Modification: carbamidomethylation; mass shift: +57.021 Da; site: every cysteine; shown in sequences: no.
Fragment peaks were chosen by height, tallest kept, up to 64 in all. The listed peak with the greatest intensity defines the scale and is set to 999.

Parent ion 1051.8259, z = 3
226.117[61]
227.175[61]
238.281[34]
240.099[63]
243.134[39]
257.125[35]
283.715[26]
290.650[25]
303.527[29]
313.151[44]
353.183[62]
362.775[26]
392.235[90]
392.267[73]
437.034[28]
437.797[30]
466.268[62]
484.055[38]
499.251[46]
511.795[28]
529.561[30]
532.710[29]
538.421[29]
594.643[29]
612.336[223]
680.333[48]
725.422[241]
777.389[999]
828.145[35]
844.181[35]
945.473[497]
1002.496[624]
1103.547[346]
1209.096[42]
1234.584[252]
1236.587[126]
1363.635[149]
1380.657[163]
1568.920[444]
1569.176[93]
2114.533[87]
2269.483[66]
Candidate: ILEQQLPQSSM(+15.99)GANNYEMTGPAPGSVFDR (very likely, 90%)
Elemental formula: C134H209N37O47S2; Calculated mass: 3152.4543 Da; Error: +0.5 ppm; Share of listed intensity explained: 68%; Cleavages seen: 10 of 28; Precursor neutral mass: 3152.456 Da; Residues whose order the peaks leave open: E3-Q5, P7-Y16, P21-A22, G24-R29
Peak labels: 680.333 = y6; 777.389 = y7; 945.473 = y9; 1002.496 = y10; 1103.547 = y11; 1234.584 = y12; 1363.635 = y13; 227.175 = b2; 612.336 = b5; 725.422 = b6; 466.268 = b4-H2O; 226.117 = int. PQ; 243.134 = int. LE; 257.125 = int. QQ; 313.151 = int. PQS; 499.251 = int. LEQQ

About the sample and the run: Source organism: Schistosoma mansoni. Sample conditions: material: esophageal fragment; time: adult, 45 days after mouse infection. Protease for the digest: trypsin.